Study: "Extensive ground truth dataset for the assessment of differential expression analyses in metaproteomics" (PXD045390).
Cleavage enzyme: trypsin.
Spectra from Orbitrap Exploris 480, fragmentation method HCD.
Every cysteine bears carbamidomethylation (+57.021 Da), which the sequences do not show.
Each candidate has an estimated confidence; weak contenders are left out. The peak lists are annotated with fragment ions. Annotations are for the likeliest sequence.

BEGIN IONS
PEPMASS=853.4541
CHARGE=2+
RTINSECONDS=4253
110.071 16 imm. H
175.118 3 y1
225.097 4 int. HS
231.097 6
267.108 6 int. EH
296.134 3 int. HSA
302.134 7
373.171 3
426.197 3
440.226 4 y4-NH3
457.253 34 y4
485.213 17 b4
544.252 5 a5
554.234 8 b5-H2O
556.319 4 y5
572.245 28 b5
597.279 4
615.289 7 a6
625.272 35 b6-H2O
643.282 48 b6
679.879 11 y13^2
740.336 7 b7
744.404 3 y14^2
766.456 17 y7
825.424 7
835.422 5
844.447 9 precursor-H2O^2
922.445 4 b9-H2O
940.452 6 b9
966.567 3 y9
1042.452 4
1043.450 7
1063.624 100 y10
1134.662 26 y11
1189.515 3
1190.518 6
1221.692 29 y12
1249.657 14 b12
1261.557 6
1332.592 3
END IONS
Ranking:
1. AFEHSAPISPIVPANR	0.99
Modified residues: none
Formula: C77H120N22O22
Calculated mass: 1704.8948 Da
Mass error: -0.6 ppm
Cleavages seen: 10 of 15
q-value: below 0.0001
Precursor neutral mass: 1704.894 Da
Order not shown by the fragments: A1-F2, I8-S9, P10-I11, P13-N15
Likely co-fragmented peptide: TEAAAAFGNDAVYM(ox)EK (2+), giving 231.097 is b2 | 302.134 is b3 | 373.171 is b4 | 1042.452 is y9 | 1189.515 is y10